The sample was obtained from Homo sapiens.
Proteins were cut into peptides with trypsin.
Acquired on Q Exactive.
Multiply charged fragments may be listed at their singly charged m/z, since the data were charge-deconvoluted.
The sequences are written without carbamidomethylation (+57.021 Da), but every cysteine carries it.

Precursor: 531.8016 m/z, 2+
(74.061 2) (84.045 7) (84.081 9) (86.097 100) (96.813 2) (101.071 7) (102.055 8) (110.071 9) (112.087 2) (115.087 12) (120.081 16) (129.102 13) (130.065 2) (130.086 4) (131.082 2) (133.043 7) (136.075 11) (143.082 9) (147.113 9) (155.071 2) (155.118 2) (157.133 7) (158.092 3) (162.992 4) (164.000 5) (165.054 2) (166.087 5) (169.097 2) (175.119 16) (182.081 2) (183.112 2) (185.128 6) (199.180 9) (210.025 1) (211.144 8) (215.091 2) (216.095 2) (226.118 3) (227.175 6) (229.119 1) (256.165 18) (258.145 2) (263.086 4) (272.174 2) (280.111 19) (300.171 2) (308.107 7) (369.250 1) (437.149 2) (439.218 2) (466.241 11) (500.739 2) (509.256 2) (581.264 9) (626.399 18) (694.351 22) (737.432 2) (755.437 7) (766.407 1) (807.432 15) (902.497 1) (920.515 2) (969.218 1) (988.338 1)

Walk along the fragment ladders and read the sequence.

The precursor at m/z 531.8016, charge 2+, has a neutral mass of 1061.589 Da.

y series, read from the C-terminus, starting from water plus a proton (19.018):
y1 175.119: +156.101 = R
y3 466.241: +291.122 = a mass that would fit Q + Y
y4 581.264: +115.023 = D
y5 694.351: +113.087 = L/I
y6 807.432: +113.081 = L/I
y7 920.515: +113.083 = L/I
From the final y ion to the full peptide (MH+): 142.08 = a gap consistent with A + A

Series: b; read from: N-terminus; start: a proton (1.007):
b2 143.082: +142.075 = a gap consistent with A + A
b3 256.165: +113.083 = L/I
b4 369.250: +113.085 = L/I

Reading, N- to C-terminus: {142.075}LLLD{291.122}R (unresolved stretches are given as masses). Any L could be I.

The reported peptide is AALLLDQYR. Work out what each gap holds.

142.075 Da is AA, whose residues add up to 142.074.
291.122 Da is QY, whose residues add up to 291.122.
The peptide's calculated mass is 1061.587 Da.

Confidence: 0.99
Assigned peaks:
ion	m/z
Imm-Q-NH3	84.045
Imm-L/I	86.097
Imm-Q	101.071
Imm-R-NH3	112.087
a2	115.087
Imm-Y	136.075
b2	143.082
internal-AL-CO	157.133
y1-NH3	158.092
y1	175.119
internal-AL	185.128
internal-LL-CO	199.180
internal-LL	227.175
internal-LD	229.119
b3	256.165
b4	369.250
y3	466.241
y4	581.264
y5	694.351
y6	807.432
y7	920.515